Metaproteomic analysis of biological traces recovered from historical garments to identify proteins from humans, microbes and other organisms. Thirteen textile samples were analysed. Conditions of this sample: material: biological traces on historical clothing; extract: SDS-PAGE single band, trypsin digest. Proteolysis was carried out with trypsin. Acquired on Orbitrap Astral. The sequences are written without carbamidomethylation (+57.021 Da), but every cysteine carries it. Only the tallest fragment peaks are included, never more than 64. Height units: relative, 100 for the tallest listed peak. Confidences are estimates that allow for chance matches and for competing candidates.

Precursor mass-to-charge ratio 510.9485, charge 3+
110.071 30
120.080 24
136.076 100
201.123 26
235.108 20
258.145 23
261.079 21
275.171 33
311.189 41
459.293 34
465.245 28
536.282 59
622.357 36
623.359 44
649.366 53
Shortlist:
1. DLVHAIPYYAIQK 99%
Chemical formula: C73H111N17O19; Theoretical neutral mass: 1529.8242 Da; Precursor mass error: -0.4 ppm; Share of listed intensity explained: 77%; Cleavages seen: 6 of 12; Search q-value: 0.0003; Measured neutral mass: 1529.824 Da; Order not shown by the fragments: D1-H4, P7-Y8, A10-I11, Q12-K13
Marked peaks: immonium H at 110.071; immonium Y at 136.076; a2 at 201.123; internal-YA at 235.108; y2-NH3 at 258.145; y2 at 275.171; y4 at 459.293; b4 at 465.245; b5 at 536.282; y5 at 622.357; b6 at 649.366